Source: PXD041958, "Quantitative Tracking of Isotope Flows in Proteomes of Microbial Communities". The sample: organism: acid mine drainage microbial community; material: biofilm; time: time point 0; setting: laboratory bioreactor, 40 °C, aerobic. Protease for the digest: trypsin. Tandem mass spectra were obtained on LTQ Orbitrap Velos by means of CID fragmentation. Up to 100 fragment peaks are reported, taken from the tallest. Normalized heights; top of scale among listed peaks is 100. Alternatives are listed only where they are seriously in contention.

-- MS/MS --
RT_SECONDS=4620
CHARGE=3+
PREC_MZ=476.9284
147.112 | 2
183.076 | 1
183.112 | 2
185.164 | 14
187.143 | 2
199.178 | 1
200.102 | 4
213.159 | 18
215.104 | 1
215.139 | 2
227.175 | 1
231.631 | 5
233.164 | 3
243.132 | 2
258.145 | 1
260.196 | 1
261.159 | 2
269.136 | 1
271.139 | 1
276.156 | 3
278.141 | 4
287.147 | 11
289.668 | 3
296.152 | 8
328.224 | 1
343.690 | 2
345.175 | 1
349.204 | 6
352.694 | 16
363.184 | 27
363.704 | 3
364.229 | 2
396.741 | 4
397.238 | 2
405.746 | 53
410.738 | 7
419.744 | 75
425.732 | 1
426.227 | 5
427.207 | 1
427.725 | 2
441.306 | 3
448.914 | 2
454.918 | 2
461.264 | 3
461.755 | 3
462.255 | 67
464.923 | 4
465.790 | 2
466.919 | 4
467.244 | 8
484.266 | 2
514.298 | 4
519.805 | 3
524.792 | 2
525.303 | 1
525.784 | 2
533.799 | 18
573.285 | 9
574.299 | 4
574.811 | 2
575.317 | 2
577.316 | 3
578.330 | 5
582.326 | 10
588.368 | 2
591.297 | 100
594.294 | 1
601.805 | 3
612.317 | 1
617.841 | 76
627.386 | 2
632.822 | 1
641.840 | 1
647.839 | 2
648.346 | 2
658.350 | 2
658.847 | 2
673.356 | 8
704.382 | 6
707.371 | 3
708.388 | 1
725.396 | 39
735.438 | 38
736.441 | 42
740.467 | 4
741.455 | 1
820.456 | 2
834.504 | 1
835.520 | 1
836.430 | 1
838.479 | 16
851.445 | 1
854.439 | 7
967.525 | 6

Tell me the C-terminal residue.
K = lysine.

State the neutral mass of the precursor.
1427.763 Da, obtained as 3 × (m/z − 1.00728).

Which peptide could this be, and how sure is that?
ILHVDFLEVSEK
Est. probability: 99%
Close rivals: none close

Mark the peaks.
147.112,y1
199.178,a2
215.104,VD internal
215.139,LE-CO internal
227.175,b2
231.631,y4^2
233.164,FL-CO internal
243.132,LE internal
258.145,y2-H2O
261.159,FL internal
276.156,y2
287.147,y5-H2O^2
289.668,b5^2
296.152,y5^2
343.690,y6-H2O^2
345.175,y3-H2O
352.694,y6^2
363.184,y3
410.738,b7-H2O^2
419.744,b7^2
426.227,y7^2
462.255,y4
484.266,b8^2
524.792,b9-H2O^2
533.799,b9^2
573.285,y5-H2O
577.316,b10^2
578.330,b5
591.297,y5
601.805,y10^2
641.840,b11^2
658.350,y11^2
658.847,y11^2 isotope
704.382,y6
725.396,b6
838.479,b7
851.445,y7
967.525,b8

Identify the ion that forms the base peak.
m/z 591.297 is assigned as y5, that is, the last 5 residues (EVSEK), charge 1+.